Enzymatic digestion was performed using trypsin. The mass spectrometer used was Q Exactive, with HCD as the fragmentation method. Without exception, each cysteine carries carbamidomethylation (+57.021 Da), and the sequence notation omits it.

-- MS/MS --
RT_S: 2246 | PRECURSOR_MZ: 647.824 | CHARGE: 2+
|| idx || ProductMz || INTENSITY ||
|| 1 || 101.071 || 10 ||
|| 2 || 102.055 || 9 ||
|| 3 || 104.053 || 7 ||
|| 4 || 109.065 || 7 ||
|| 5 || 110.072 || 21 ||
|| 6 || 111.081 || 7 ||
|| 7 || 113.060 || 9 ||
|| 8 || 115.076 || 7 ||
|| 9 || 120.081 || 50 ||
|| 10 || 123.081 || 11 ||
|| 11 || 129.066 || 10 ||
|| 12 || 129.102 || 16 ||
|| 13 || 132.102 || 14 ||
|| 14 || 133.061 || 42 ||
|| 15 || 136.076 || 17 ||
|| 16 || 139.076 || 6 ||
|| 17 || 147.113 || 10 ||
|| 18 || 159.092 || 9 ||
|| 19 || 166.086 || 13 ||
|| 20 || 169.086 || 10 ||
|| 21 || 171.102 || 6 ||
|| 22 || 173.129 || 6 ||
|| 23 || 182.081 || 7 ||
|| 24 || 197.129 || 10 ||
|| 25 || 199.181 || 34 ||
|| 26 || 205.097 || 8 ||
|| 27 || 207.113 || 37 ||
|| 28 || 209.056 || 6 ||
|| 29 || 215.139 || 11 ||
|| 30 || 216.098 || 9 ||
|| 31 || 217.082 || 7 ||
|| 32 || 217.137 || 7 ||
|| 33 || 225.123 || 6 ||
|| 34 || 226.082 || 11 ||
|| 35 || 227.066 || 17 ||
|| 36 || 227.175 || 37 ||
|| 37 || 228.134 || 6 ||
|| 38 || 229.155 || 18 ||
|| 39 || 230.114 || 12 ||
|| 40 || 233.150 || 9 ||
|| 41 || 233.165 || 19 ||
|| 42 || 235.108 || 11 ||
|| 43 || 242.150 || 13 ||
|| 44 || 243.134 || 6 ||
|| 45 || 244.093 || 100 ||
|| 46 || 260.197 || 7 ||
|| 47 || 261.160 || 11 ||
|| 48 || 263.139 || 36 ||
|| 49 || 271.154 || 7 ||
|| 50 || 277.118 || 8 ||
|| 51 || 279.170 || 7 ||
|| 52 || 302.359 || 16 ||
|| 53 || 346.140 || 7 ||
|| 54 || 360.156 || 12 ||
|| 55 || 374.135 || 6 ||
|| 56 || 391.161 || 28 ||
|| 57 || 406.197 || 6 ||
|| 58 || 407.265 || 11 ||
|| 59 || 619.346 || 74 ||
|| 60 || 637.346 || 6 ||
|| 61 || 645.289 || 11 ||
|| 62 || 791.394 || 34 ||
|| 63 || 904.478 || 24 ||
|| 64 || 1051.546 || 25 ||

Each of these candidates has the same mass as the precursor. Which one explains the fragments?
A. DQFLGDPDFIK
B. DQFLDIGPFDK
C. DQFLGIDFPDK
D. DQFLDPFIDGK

Select A (DQFLGDPDFIK). Matched fragment ions of the b and y series: 9 for A, 6 for B, 6 for C and 6 for D.

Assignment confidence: 99%
Fragment matches: 101.071: imm(Q); 120.081: imm(F); 129.102: y1-H2O; 147.113: y1; 216.098: a2; 226.082: b2-H2O; 227.066: b2-NH3; 244.093: b2; 260.197: y2; 360.156: internal-PDF; 374.135: b3-NH3; 391.161: b3; 407.265: y3; 619.346: y5; 791.394: y7; 904.478: y8; 1051.546: y9